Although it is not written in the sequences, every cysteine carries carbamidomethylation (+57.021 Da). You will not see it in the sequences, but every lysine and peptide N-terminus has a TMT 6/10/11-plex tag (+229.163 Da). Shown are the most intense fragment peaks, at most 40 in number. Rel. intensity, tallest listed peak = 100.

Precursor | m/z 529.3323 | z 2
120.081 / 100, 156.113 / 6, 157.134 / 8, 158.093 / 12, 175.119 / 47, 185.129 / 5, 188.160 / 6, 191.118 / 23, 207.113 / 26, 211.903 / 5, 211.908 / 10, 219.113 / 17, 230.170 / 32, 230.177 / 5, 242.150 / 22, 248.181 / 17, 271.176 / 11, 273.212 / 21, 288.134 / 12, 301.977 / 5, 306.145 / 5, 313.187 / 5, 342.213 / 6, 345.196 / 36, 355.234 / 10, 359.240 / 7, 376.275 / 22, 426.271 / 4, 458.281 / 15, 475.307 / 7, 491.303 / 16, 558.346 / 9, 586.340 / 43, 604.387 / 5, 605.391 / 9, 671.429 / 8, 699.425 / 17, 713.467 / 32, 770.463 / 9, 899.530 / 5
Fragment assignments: 175.119 (y1), 586.340 (b3), 345.196 (b1), 713.467 (y6), 230.170 (intact tag), 699.425 (b4), 458.281 (b2), 158.093 (y1-17), 271.176 (y2-17), 355.234 (internal LQI), 770.463 (b5), 558.346 (a3), 671.429 (a4), 359.240 (y3), 342.213 (y3-17), 313.187 (internal QIA), 426.271 (internal LQIA)
Peptide candidates: {"N[+0.9840]LQIALR": "almost certain"}
Mods: deamidation on N1
Chemical formula: C44[13C]4H85N12[15N]O13
Theoretical neutral mass: 1056.6494 Da
Error: +0.6 ppm
Explained intensity: 46%
Backbone bonds with an ion: 6 of 6
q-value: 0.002
Observed mass: 1056.650 Da

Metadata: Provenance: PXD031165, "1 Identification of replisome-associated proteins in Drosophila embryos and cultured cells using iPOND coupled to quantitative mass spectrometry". The biological source of the sample is Drosophila melanogaster. iPOND (isolation of proteins on nascent DNA) coupled to TMT quantitative proteomics was used to identify replication fork-associated proteins in post-MZT Drosophila embryos and cultured S2 cells. EdU pulse-labelled samples were compared with thymidine chase controls across biological replicates multiplexed in one TMT experiment per system. The sample: material: whole embryos; time: 3-5 h after egg laying (post-MZT); extract: iPOND streptavidin pull-down of EdU-labelled nascent chromatin; multiplexed conditions: EdU pulse and thymidine chase replicates. The proteins were cleaved with trypsin. How were the ions fragmented? By HCD.